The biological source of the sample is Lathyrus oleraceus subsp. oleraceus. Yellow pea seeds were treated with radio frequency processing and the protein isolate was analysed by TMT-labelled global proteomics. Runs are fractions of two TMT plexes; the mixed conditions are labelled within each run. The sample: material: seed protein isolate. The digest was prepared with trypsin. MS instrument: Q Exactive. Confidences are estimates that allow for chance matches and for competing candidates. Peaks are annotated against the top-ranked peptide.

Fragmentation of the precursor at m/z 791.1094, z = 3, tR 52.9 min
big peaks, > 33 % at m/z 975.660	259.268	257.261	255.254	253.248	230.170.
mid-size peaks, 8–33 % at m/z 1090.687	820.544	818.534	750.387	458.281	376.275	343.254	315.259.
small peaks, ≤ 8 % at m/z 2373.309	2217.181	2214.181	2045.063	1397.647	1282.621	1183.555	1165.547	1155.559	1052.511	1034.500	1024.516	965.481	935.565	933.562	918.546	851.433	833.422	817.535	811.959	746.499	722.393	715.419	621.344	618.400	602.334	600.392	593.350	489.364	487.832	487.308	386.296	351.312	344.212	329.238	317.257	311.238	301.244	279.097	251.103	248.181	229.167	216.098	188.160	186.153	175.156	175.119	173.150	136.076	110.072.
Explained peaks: 136.076 Imm-Y; 230.170 intact tag; 315.259 a1; 343.254 b1; 376.275 y1; 458.281 b2; 489.364 y2; 593.350 a3; 600.392 y3-H2O; 618.400 y3; 621.344 b3; 722.393 a4; 750.387 b4; 833.422 b5-H2O; 851.433 b5; 965.481 b6; 975.660 y4; 1024.516 a7; 1034.500 b7-H2O; 1052.511 b7; 1155.559 a8; 1165.547 b8-H2O; 1183.555 b8; 1282.621 b9
Likeliest peptide: [TMT6plex]-IDYETNSMVNK[TMT6plex]EIK[TMT6plex]
Probability correct: 99%
Other possibilities: n/a
Elemental formula: C96[13C]12H178N21[15N]3O32S
Calculated mass: 2370.3073 Da
Intensity explained: 37%
Cleavages seen: 13 of 13
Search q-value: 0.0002
Protein: Albumin-2 (P08688)
Location: 144-157
Observed mass: 2370.306 Da
Residues the ladder does not order: none